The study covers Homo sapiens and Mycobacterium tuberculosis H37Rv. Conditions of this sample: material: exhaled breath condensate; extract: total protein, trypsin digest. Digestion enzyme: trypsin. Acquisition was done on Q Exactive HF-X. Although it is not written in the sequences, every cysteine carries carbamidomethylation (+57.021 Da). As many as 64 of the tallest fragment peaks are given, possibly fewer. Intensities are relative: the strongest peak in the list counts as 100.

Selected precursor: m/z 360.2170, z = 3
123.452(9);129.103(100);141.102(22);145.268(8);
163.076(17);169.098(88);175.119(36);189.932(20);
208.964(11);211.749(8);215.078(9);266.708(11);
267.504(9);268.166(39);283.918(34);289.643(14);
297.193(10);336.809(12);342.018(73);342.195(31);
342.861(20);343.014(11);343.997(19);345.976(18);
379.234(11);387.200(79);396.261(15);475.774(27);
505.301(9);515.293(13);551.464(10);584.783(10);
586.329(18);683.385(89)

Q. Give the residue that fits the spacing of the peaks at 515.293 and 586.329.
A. Measured gap 71.036 versus residue mass 71.037: a match to alanine (A).

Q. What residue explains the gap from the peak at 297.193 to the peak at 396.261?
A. Gap: 99.068 | Match: valine (V) | Residue mass: 99.068

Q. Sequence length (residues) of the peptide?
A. Residue count: 10.

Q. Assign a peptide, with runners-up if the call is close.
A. KPAVPAKPDR [99%]

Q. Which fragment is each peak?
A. y1 = 175.12, internal PAV = 268.17, b3 = 297.19, y6++ = 342.20, b4-NH3 = 379.23, y3 = 387.20, b4 = 396.26, y9++ = 475.77, y4 = 515.29, y5 = 586.33, y6 = 683.39

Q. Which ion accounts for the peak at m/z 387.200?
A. Peak at m/z 387.200, assigned y3: the last 3 residues (PDR), charge 1+.

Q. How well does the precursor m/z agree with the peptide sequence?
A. The deviation from the calculated m/z of 360.2171 is -0.3 ppm.